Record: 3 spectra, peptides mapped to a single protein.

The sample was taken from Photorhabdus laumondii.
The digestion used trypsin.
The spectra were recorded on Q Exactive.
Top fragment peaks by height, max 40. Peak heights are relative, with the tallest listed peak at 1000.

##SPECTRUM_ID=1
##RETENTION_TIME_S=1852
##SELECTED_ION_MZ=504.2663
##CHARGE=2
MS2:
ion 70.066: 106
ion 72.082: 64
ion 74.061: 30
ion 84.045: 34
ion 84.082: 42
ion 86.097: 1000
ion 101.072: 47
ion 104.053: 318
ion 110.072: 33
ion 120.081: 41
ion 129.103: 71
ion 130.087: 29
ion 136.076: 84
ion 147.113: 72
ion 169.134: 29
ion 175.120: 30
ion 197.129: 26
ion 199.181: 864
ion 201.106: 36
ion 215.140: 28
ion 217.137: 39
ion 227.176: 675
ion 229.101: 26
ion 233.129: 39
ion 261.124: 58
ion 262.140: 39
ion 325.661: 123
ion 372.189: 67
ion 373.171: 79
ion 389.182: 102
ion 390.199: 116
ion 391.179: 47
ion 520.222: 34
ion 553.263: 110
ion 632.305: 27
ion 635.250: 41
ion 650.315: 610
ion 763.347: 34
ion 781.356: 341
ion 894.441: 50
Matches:
* LLMPYQDK | high, 99%
Peak labels: 70.07: Imm-P, 84.05: Imm-Q-NH3, 84.08: Imm-K-NH3, 86.10: Imm-L/I, 101.07: Imm-Q, 104.05: Imm-M, 129.10: y1-H2O, 130.09: y1-NH3, 136.08: Imm-Y, 147.11: y1, 199.18: a2, 201.11: MP-CO internal, 227.18: b2, 229.10: MP internal, 233.13: PY-CO internal, 261.12: PY internal, 262.14: y2, 325.66: y5^2+, 372.19: y3-H2O, 373.17: y3-NH3, 389.18: PYQ internal, 390.20: y3, 391.18: y6^2+, 520.22: MPYQ internal, 553.26: y4, 632.31: y5-H2O, 650.32: y5, 763.35: y6-H2O, 781.36: y6, 894.44: y7

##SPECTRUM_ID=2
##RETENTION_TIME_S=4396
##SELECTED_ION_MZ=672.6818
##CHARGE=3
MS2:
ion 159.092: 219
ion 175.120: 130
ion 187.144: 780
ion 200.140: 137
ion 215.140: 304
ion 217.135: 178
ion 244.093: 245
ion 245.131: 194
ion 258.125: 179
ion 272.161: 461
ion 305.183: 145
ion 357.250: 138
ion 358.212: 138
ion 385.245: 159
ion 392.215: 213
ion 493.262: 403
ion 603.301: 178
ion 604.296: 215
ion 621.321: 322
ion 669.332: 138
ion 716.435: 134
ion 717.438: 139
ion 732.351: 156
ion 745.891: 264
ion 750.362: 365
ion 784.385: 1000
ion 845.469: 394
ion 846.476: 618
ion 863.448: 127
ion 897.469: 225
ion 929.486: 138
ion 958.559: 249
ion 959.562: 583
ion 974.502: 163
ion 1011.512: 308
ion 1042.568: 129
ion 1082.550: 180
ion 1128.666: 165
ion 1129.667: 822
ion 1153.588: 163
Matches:
* WATFPFLAANIYQTSTGK | high, 99%
Peak labels: 159.09: Imm-W, 258.13: b2, 305.18: y3, 358.21: PFL internal, 392.22: y4, 493.26: y5, 604.30: y6-NH3, 621.32: y6, 732.35: b6-H2O, 750.36: b6, 784.39: y7, 863.45: b7, 897.47: y8, 1011.51: y9, 1082.55: y10, 1153.59: y11
Probably co-isolated: AGDLAAMLTNLEPHDVLFIDEIHR (4+), giving 175.12: y1, 244.09: b3, 669.33: y5, 929.49: y7, 1042.57: y8

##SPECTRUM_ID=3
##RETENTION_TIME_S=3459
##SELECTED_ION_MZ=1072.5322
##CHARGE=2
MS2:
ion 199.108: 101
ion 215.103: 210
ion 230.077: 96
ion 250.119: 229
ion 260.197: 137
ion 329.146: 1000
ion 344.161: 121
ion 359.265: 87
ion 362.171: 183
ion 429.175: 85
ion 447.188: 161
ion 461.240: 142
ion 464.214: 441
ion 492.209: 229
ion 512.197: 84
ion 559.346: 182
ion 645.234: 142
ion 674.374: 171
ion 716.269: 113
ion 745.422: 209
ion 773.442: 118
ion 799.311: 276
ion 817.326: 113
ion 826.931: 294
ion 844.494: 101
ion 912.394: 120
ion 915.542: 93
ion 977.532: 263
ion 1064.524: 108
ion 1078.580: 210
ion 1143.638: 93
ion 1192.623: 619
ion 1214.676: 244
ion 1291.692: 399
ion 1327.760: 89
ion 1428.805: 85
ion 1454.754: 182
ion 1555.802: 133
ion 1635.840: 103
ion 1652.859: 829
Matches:
* VDNYPTYVNTGFVDAEVLK | high, 99%
Peak labels: 199.11: PT internal, 215.10: b2, 230.08: DN internal, 260.20: y2, 329.15: b3, 344.16: YPT-H2O internal, 359.27: y3, 362.17: YPT internal, 461.24: PTYV internal, 464.21: a4, 492.21: b4, 559.35: y5, 674.37: y6, 773.44: y7, 826.93: y15^2+, 977.53: y9, 1078.58: y10, 1192.62: y11, 1291.69: y12, 1454.75: y13, 1555.80: y14, 1635.84: y15-NH3, 1652.86: y15

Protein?
Bifunctional UDP-sugar hydrolase/5'-nucleotidase (ushA, A0A6L9JNR9).

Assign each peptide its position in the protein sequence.
WATFPFLAANIYQTSTGK (132-149), LLMPYQDK (350-357), VDNYPTYVNTGFVDAEVLK (511-529).

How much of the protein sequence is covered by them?
8% of the sequence (45 out of 552 residues).